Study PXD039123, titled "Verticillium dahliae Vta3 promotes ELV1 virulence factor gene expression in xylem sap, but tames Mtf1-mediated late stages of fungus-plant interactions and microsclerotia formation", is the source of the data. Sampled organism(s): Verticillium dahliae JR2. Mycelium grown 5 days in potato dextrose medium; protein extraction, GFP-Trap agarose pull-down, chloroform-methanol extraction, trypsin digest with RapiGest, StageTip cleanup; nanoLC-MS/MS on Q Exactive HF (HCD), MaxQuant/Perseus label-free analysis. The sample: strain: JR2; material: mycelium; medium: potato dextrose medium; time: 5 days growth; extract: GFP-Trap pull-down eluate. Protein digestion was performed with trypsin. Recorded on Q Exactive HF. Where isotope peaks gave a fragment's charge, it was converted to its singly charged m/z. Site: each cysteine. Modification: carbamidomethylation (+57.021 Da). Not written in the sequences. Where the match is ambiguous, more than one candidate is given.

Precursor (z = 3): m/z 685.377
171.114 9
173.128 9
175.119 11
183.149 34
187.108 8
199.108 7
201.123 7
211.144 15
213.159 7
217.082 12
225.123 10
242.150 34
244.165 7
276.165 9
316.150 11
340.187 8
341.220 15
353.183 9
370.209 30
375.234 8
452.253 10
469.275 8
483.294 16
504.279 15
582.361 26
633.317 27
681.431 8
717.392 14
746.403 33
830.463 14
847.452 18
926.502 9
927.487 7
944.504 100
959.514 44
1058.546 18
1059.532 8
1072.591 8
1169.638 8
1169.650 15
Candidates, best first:
- IQQLVVTDVNPTLEEVTR (very strong)
PTMs: none
Elemental formula: C89H152N24O31
Matched intensity: 70%
Cleavages seen: 14 of 17
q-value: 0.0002
Protein match: Transcription elongation factor SPT5 (BJF96_g1225, A0A2J8CEF4)
Position in protein: 430-447
Measured neutral mass: 2053.109 Da
Residues whose order the peaks leave open: I1-Q2, T7-V9
What each peak is:
944.504,y8
242.150,b2
746.403,y6
370.209,b3
633.317,y5
582.361,b5
1058.546,y9
847.452,y7
483.294,b4
504.279,y4
341.220,internal-QLV
217.082,internal-TD
175.119,y1
316.150,internal-VTD
225.123,b2-NH3
926.502,y8-H2O
353.183,b3-NH3
171.114,internal-PT-CO
276.165,y2
173.128,internal-VT-CO
375.234,y3
681.431,b6
469.275,internal-QQLV
201.123,internal-VT
213.159,internal-LV
199.108,internal-PT